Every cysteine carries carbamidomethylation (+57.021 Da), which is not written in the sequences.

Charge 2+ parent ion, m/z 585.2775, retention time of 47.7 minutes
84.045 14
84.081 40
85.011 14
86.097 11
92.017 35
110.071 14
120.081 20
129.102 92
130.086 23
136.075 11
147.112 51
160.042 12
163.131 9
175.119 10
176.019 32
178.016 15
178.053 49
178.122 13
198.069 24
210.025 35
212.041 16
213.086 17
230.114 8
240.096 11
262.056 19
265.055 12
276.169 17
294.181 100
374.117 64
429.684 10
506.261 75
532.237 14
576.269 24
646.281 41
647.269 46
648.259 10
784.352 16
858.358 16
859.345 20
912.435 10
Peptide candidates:
1. QEKYDPDFK, probability 99%
Molecular formula: C53H76N12O18; Intensity explained: 63%; Cleavages seen: 5 of 8; Protein: LD29322p (Dmel\CG8507, Q9VH64); Measured neutral mass: 1168.540 Da
Peaks accounted for: 84.045 [immonium E-H2O]; 84.081 [immonium K-NH3]; 120.081 [immonium F]; 129.102 [y1-H2O]; 130.086 [y1-NH3]; 136.075 [immonium Y]; 147.112 [y1]; 213.086 [internal DP]; 230.114 [a2]; 240.096 [b2-H2O]; 276.169 [y2-H2O]; 294.181 [y2]; 429.684 [b7-H2O^2]; 506.261 [y4]; 532.237 [b4-NH3]; 576.269 [precursor-H2O^2]; 646.281 [b5-H2O]; 647.269 [b5-NH3]; 784.352 [y6]; 858.358 [b7-H2O]; 859.345 [b7-NH3]; 912.435 [y7]

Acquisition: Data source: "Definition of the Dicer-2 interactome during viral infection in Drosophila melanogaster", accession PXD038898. The sample originates from Drosophila melanogaster. Conditions of this sample: material: whole adult flies; extract: anti-GFP immunoprecipitate. The protease used was trypsin. What were the spectra measured on? Q Exactive.